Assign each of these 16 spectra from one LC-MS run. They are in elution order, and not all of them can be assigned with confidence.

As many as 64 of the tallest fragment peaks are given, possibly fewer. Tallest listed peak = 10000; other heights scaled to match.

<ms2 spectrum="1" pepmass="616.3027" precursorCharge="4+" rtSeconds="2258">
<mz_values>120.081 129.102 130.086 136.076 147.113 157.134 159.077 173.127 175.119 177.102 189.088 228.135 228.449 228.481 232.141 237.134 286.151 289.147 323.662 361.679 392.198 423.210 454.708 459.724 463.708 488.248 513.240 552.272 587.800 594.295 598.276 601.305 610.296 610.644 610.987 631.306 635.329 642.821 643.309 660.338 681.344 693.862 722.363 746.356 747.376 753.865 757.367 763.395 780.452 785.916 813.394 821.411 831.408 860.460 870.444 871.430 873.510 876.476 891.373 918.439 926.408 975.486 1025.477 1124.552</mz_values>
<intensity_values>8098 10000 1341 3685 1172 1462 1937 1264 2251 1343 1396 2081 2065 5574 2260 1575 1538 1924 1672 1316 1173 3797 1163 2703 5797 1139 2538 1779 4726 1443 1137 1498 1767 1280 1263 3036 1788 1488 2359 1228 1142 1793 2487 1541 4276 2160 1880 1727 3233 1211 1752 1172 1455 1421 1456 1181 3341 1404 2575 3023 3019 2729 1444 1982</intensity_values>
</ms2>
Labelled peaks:
175.119 → y1
232.141 → y2
660.338 → y6
747.376 → y7
860.460 → y8
975.486 → y9
488.248 → y9++
552.272 → y10++
587.800 → y11++
392.198 → y11+++
753.865 → y14++
642.821 → y12-H2O++
189.088 → a2
120.081 → imm(F)
Suggested sequence: SEKPLENGTGFQAQDISGQKN[Deamidated]GR, probable

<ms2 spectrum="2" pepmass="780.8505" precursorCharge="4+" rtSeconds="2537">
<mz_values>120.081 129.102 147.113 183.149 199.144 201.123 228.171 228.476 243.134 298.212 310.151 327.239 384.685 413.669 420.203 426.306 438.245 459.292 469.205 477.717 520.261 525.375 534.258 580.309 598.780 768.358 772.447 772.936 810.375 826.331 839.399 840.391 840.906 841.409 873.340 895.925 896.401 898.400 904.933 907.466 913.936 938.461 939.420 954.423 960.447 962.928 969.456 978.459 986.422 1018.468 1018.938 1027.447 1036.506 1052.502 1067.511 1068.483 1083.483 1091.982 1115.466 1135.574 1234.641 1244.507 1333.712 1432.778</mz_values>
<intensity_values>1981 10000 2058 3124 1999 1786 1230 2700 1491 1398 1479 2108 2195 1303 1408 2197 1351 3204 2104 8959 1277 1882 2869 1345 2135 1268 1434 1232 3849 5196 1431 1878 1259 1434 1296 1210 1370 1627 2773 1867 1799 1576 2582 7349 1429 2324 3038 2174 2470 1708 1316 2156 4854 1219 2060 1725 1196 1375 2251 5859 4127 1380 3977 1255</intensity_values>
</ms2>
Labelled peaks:
147.113 → y1
459.292 → y4
810.375 → y7
939.420 → y8
1052.502 → y9
898.400 → y15++
962.928 → y16++
1027.447 → y17++
438.245 → b4
768.358 → b7
384.685 → b7++
839.399 → b8
420.203 → b8++
954.423 → b9
477.717 → b9++
1067.511 → b10
534.258 → b10++
598.780 → b11++
129.102 → y1-H2O
913.936 → y16-H3PO4++
978.459 → y17-H3PO4++
469.205 → b9-NH3++
310.151 → TAH internal
120.081 → imm(F)
Suggested sequence: KTAHNSEADLEESFNEHELEPSS[Phospho]PKSK, favoured or KTAHNSEADLEESFNEHELEPS[Phospho]SPKSK, outside chance
These differ only in where the modification sits.

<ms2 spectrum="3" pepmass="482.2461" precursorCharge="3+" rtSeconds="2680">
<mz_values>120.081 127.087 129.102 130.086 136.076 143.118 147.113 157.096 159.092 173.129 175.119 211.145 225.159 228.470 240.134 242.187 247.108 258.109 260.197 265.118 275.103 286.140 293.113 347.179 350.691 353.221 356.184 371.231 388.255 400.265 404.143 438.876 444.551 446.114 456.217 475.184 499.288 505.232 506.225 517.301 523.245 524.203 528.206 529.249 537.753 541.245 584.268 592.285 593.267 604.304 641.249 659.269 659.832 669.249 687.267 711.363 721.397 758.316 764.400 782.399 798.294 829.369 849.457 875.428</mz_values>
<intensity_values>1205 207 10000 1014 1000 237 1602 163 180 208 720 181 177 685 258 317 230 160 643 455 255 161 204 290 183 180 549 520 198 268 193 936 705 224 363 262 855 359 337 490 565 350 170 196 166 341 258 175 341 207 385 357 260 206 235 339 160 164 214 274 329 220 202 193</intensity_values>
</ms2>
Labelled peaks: no ion series assigned
Suggested sequence: unassigned

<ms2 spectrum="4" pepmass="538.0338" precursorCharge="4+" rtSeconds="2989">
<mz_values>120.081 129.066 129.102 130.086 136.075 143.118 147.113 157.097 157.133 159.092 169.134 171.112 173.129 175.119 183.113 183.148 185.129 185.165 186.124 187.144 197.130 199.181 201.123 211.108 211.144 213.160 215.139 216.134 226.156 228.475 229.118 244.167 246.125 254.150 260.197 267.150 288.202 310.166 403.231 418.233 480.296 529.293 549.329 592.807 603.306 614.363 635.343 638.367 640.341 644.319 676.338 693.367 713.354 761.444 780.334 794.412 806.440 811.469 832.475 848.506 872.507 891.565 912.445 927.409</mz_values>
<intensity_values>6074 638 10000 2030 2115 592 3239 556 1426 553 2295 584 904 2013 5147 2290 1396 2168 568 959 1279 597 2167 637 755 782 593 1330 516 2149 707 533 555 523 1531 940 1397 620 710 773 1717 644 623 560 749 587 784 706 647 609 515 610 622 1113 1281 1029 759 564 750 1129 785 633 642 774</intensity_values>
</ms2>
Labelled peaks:
147.113 → y1
260.197 → y2
187.144 → y3++
872.507 → y7
549.329 → y9++
640.341 → y17+++
229.118 → b2
129.102 → y1-H2O
130.086 → y1-NH3
211.108 → b2-H2O
201.123 → a2
Suggested sequence: EVNGHEVGNNPKELQELLK at M+2, probable

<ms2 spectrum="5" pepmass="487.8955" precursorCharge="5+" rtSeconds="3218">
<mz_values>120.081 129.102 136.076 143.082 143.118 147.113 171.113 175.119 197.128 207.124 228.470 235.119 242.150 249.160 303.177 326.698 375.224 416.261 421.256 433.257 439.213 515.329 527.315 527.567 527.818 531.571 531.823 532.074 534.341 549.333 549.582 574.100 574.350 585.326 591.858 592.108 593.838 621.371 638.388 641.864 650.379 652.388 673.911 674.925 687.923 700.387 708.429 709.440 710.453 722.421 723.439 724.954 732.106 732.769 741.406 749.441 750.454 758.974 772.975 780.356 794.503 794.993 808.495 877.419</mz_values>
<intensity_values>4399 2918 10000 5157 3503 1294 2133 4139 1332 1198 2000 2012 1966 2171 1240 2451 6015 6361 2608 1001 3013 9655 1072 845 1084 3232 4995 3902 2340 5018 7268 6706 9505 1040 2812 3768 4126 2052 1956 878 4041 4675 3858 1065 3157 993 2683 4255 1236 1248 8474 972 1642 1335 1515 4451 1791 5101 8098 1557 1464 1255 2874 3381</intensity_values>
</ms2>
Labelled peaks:
175.119 → y1
303.177 → y2
416.261 → y3
515.329 → y4
652.388 → y5
326.698 → y5++
749.441 → y6
375.224 → y6++
708.429 → y18+++
732.106 → y19+++
143.082 → b2
242.150 → b3
433.257 → VPHV internal
120.081 → imm(F)
Suggested sequence: AAVAPQR[Dimethyl]APILRPAFVPHVLQR, outside chance or AAVAPQRAPILR[Dimethyl]PAFVPHVLQR, outside chance
These differ only in where the modification sits.

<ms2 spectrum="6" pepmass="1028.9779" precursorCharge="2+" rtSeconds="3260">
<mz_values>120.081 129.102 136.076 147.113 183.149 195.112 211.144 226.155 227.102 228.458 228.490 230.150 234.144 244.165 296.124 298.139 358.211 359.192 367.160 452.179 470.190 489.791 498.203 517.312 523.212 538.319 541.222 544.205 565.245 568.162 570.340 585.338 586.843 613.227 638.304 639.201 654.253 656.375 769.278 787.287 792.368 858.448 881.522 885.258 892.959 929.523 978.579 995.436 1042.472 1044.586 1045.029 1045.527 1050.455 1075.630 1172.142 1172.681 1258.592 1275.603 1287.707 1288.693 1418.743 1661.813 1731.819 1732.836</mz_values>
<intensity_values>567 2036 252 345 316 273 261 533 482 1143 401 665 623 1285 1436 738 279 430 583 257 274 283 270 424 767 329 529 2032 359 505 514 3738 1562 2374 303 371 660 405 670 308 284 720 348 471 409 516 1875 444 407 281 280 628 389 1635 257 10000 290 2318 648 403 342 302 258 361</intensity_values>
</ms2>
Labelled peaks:
147.113 → y1
244.165 → y2
585.338 → y5
656.375 → y6
881.522 → y8
978.579 → y9
489.791 → y9++
1075.630 → y10
538.319 → y10++
1172.681 → y11
586.843 → y11++
1287.707 → y12
1418.743 → y13
858.448 → y16++
568.162 → b5
639.201 → b6
885.258 → b8
129.102 → y1-H2O
226.155 → y2-H2O
892.959 → y17-H3PO4++
470.190 → b5-H3PO4
541.222 → b6-H3PO4
787.287 → b8-H3PO4
195.112 → PP internal
227.102 → PE internal
298.139 → PEA internal
517.312 → PPPPK internal
544.205 → PEAMD internal
120.081 → imm(F)
Suggested sequence: SSS[Phospho]PEAMDPPPPKAPPFPK, probable or S[Phospho]SSPEAMDPPPPKAPPFPK, outside chance
These differ only in where the modification sits.

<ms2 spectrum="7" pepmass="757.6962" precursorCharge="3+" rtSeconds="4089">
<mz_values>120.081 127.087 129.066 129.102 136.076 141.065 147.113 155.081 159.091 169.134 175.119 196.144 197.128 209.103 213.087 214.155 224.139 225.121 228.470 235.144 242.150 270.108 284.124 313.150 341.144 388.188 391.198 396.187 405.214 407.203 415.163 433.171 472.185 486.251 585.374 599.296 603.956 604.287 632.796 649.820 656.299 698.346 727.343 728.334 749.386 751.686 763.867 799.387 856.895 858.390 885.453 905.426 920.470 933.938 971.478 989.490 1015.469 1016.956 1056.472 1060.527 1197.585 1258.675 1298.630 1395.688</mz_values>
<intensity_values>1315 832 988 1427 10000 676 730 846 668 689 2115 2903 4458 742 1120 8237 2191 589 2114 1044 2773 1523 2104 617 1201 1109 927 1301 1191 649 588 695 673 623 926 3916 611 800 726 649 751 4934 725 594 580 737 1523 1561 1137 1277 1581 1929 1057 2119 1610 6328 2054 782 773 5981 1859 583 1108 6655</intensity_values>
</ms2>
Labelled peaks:
175.119 → y1
585.374 → y5
1298.630 → y12
649.820 → y12++
1395.688 → y13
698.346 → y13++
763.867 → y14++
799.387 → y15++
856.895 → y16++
905.426 → y17++
933.938 → y18++
1015.469 → y19++
242.150 → b2
405.214 → b3
1197.585 → y11-H2O
599.296 → y11-H2O++
224.139 → b2-H2O
225.121 → b2-NH3
388.188 → b3-NH3
656.299 → b6-H2O
727.343 → b7-H2O
858.390 → b8-H2O
214.155 → a2
751.686 → precursor-H2O+++
127.087 → GP-CO internal
155.081 → GP internal
213.087 → PD internal
270.108 → GPD internal
284.124 → PDA internal
341.144 → GPDA internal
415.163 → PDAM internal
433.171 → YGPD internal
136.076 → imm(Y)
Suggested sequence: QLYGPDAMPT[Dehydrated]H[Oxidation]ACCLSPSLIR, outside chance or QLYGPDAMPT[Dehydrated]HACCLSP[Oxidation]SLIR, outside chance
These differ only in where the modification sits.

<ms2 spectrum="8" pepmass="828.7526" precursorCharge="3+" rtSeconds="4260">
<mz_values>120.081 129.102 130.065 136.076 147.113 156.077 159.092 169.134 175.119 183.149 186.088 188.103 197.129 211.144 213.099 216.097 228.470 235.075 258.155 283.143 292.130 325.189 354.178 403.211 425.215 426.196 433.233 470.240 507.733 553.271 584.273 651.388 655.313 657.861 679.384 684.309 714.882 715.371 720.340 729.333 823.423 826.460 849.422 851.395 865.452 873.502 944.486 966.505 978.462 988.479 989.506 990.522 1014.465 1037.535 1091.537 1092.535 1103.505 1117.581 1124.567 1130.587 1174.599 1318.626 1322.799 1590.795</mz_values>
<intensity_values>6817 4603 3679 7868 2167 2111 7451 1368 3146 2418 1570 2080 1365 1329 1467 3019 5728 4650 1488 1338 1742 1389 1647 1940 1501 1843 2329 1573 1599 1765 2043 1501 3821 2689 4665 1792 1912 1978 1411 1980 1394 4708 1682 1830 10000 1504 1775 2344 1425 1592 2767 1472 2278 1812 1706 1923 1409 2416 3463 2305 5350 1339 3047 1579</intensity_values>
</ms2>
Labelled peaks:
147.113 → y1
849.422 → y8
425.215 → y8++
978.462 → y9
1091.537 → y10
216.097 → b2
129.102 → y1-H2O
188.103 → a2
1092.535 → y10 iso1
Suggested sequence: NTAEVLQHPNTSVLECLDSVGQK at M+2, outside chance or NTAEVLQHPN[Deamidated]TSVLECLDSVGQK at M+1, outside chance
The 1 Da shift has two readings: isotope or deamidation.

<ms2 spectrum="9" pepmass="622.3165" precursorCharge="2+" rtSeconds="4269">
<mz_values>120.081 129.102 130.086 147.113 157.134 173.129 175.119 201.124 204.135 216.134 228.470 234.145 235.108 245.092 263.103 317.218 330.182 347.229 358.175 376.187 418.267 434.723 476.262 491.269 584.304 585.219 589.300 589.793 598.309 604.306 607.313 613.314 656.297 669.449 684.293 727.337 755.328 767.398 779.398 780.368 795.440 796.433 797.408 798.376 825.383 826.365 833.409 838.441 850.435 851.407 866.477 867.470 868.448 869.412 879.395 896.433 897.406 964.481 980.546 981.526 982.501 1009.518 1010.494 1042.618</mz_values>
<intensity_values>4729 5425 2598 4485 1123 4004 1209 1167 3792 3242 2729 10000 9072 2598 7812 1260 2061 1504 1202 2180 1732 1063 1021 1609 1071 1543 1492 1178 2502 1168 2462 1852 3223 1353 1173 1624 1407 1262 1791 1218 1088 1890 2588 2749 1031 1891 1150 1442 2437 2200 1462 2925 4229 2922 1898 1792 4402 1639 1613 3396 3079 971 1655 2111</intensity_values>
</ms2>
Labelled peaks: no ion series assigned
Suggested sequence: unassigned

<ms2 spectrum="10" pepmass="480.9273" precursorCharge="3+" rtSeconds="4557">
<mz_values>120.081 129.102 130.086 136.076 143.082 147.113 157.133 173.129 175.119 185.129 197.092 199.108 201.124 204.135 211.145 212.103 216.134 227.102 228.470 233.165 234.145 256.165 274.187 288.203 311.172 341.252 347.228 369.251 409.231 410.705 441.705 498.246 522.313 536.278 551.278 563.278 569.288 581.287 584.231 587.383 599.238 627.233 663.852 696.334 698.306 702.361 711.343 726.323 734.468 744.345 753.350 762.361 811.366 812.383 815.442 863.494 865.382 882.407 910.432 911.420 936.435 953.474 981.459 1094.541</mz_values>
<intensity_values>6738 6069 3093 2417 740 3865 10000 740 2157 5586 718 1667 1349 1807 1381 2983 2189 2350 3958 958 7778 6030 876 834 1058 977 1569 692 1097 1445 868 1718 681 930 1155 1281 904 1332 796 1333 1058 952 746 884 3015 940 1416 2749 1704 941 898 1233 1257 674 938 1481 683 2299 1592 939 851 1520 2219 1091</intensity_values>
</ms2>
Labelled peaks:
147.113 → y1
234.145 → y2
347.228 → y3
762.361 → y6
185.129 → b2
256.165 → b3
369.251 → b4
1094.541 → b10
129.102 → y1-H2O
130.086 → y1-NH3
216.134 → y2-H2O
581.287 → y5-H2O
744.345 → y6-H2O
157.133 → a2
341.252 → a4
311.172 → PNV internal
627.233 → PNVYE[Cation:Al] internal
136.076 → imm(Y)
Suggested sequence: LAALPNVYEVISK and an aluminium ion in place of three protons (+23.958 Da), position not fixed by the fragments, probable

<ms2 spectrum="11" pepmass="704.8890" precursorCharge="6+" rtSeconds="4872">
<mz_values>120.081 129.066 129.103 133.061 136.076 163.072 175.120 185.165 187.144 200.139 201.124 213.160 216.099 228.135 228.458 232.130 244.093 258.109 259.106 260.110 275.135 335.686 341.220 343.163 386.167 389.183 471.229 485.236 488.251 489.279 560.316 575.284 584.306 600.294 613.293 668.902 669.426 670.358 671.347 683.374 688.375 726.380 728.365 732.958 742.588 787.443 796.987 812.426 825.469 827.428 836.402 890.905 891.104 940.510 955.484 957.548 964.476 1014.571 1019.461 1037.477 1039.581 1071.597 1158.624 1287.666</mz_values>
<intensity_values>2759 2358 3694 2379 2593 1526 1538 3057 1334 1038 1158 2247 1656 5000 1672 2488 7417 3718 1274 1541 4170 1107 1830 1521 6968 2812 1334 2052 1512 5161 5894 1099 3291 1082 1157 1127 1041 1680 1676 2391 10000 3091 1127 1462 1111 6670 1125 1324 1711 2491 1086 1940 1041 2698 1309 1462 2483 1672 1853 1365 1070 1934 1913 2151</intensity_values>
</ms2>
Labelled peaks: no ion series assigned
Suggested sequence: no confident match

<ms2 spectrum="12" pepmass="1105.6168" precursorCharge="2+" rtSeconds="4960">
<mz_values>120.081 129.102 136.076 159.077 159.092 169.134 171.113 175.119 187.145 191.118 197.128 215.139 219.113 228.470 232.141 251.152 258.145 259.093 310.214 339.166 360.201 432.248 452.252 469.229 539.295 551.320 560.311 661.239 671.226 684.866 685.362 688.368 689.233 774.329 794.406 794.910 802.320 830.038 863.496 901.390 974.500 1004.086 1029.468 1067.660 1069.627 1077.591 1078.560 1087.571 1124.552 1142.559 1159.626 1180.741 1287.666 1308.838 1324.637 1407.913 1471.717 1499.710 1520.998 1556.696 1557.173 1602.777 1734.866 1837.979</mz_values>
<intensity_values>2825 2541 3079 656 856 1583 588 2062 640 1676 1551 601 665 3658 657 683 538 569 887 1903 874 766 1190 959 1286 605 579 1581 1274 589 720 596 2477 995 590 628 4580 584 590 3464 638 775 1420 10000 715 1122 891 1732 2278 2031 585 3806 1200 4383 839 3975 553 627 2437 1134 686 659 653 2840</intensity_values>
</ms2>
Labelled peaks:
175.119 → y1
432.248 → y4
1067.660 → y11
1180.741 → y12
1308.838 → y13
1407.913 → y14
1520.998 → y15
1004.086 → y19++
689.233 → b6
802.320 → b7
901.390 → b8
1029.468 → b9
1142.559 → b10
671.226 → b6-H2O
1124.552 → b10-H2O
661.239 → a6
774.329 → a7
159.077 → AS internal
171.113 → GI internal
251.152 → HL internal
258.145 → SAV internal
Suggested sequence: SDMMSHLVKIPGIIIAASAVR at M+1, probable

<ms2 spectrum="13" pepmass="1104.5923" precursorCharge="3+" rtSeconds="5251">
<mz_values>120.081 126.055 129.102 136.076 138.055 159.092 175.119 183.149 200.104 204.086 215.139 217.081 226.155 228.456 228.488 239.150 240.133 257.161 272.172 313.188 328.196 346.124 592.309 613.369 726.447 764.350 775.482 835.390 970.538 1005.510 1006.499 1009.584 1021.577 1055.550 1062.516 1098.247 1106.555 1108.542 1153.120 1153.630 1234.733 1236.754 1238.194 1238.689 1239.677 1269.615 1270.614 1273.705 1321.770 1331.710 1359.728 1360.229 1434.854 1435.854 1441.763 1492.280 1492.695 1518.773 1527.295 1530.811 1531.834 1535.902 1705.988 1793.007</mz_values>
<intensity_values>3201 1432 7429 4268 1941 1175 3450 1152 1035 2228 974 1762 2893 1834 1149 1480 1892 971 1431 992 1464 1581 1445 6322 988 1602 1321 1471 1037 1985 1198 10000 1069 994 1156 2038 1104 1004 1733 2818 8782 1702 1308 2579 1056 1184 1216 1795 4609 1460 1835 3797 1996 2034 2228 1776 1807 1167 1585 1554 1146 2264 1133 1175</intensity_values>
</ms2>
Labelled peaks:
175.119 → y1
613.369 → y5
726.447 → y6
1009.584 → y8
1234.733 → y10
1321.770 → y11
1434.854 → y12
1535.902 → y13
1705.988 → y15
1793.007 → y16
970.538 → y17++
1153.120 → y20++
1238.194 → y22++
1273.705 → y23++
1359.728 → y25++
1527.295 → y28++
257.161 → b2
328.196 → b3
592.309 → b5
764.350 → b7
835.390 → b8
1005.510 → b10
1106.555 → b11
1269.615 → b12
1518.773 → y28-NH3++
239.150 → b2-H2O
240.133 → b2-NH3
120.081 → b2-H2O++
1098.247 → precursor-NH3+++
200.104 → QA internal
215.139 → LT internal
226.155 → PK internal
313.188 → SPK internal
136.076 → imm(Y)
159.092 → imm(W)
1153.630 → y20++ iso1
1238.689 → y22++ iso1
1270.614 → b12 iso1
1360.229 → y25++ iso1
1435.854 → y12 iso1
Suggested sequence: KQATYGDAGLTYTFSGLTLSPKPWIPVLER at M+2, secure

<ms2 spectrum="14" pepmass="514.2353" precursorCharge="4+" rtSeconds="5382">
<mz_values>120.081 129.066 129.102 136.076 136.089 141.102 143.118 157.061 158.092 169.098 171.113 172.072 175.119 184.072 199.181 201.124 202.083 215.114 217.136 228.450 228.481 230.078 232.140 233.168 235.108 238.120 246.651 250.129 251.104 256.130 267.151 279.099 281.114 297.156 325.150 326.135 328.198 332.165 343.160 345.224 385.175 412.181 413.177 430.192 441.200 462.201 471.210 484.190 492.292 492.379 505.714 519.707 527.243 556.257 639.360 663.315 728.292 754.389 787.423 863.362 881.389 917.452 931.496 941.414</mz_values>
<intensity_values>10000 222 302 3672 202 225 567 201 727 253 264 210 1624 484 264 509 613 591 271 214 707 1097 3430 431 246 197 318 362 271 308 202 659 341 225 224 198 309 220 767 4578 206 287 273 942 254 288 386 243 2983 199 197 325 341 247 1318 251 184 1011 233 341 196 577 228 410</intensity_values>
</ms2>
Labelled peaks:
175.119 → y1
232.140 → y2
345.224 → y3
492.292 → y4
246.651 → y4++
639.360 → y5
941.414 → y7
471.210 → y7++
556.257 → y9++
230.078 → b2
343.160 → b3
430.192 → b4
527.243 → b5
158.092 → y1-NH3
215.114 → y2-NH3
328.198 → y3-NH3
462.201 → y7-H2O++
325.150 → b3-H2O
326.135 → b3-NH3
412.181 → b4-H2O
202.083 → a2
141.102 → PA-CO internal
143.118 → AV-CO internal
169.098 → PA internal
171.113 → AV internal
172.072 → GN internal
201.124 → LS internal
238.120 → SPA-H2O internal
256.130 → SPA internal
120.081 → imm(F)
136.076 → imm(Y)
Suggested sequence: NDLSPASSGNAVYDFFIGR + an aluminium ion in place of three protons (+23.958 Da) (site open), probable

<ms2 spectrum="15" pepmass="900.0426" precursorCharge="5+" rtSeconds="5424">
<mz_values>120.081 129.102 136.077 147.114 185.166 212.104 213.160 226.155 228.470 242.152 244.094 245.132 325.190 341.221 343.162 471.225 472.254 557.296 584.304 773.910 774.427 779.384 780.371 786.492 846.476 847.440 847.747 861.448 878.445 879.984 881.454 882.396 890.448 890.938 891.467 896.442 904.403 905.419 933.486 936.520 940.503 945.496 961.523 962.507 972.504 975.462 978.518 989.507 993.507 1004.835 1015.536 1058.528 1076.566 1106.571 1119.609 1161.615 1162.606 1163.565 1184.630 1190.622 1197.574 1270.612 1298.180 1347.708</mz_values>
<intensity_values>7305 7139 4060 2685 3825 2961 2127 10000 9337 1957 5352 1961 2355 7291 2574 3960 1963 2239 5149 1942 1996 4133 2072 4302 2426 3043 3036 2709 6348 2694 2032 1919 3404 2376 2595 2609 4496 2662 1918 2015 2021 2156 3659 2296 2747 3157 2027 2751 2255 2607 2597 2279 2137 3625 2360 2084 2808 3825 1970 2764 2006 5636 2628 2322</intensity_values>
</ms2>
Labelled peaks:
341.221 → y3
557.296 → y5
904.403 → y8
975.462 → y9
773.910 → b13++
226.155 → y2-H2O
936.520 → b16-NH3++
120.081 → imm(F)
Suggested sequence: QFHVLLSTIHELQQTLENDEKLSEVEEAQEASMETDPKP at M+3, uncertain

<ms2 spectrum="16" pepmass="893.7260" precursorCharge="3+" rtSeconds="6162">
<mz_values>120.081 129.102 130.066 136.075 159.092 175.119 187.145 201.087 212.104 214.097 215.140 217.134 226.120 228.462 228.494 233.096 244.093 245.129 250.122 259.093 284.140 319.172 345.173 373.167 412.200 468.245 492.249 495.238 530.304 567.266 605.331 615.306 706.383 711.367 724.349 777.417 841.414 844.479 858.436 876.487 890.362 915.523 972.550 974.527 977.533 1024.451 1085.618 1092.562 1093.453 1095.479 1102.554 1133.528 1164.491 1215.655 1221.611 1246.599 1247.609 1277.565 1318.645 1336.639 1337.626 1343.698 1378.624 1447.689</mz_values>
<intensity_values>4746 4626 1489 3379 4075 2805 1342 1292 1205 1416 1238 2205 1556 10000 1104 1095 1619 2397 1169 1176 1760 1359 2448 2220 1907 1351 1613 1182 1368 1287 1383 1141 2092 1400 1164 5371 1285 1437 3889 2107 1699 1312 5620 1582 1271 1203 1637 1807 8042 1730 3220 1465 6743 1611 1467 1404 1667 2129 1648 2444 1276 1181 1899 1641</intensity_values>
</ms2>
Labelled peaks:
175.119 → y1
530.304 → y5
1093.453 → y10
1164.491 → y11
1277.565 → y12
1378.624 → y13
1024.451 → y18++
373.167 → b2
345.173 → a2
412.200 → PWQ internal
159.092 → imm(W)
Suggested sequence: WWMGAEEPWQTLACCM[Oxidation]E[Dehydrated]VANAVR, outside chance

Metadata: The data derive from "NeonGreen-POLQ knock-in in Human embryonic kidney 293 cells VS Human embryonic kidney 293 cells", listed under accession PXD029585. The sample was prepared from Homo sapiens. Sample details: strain: HEK-293T; material: nuclear extract; extract: mNeonGreen-Trap immunoprecipitation. Proteolysis was carried out with trypsin. Fragment spectra were generated by HCD and measured on Orbitrap Exploris 480.